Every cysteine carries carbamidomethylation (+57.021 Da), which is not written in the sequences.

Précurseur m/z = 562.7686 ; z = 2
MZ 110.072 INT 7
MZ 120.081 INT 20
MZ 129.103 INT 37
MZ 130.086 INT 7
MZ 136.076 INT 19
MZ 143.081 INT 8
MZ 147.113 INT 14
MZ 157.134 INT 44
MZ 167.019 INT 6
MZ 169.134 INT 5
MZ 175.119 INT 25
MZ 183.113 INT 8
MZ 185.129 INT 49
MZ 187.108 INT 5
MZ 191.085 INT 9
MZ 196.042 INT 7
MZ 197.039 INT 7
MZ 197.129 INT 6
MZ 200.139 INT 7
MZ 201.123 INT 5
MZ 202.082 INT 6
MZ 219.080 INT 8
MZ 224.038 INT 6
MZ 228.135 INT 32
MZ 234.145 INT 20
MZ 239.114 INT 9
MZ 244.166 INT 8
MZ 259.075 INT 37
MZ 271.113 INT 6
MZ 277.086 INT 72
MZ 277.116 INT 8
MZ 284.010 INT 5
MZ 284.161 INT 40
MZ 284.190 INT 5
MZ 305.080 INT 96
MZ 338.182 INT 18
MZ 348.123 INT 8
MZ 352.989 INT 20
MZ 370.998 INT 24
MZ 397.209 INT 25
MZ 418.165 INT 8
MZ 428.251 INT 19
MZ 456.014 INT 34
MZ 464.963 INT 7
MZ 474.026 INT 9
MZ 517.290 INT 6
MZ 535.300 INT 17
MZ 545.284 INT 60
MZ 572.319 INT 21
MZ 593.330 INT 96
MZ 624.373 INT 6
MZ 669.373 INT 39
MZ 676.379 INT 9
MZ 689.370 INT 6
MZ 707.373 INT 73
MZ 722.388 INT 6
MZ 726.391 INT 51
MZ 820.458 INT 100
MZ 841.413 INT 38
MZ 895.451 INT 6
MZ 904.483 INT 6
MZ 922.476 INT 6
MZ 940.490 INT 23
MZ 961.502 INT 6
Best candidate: [Carbamyl]-TCINPVYSK (prob. 0.90)
Molecular formula: C48H77N13O16S | Intensity explained: 28% | Precursor neutral mass: 1123.523 Da | Residues whose order the peaks leave open: T1-C2, P5-V6
Fragment matches:
129.103: y1-H2O
130.086: y1-NH3
136.076: imm. Y
147.113: y1
234.145: y2
397.209: y3
593.330: y5
707.373: y6
820.458: y7

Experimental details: Sample organism: Homo sapiens. Digestion of the proteins employed trypsin. Fragmentation was carried out by HCD.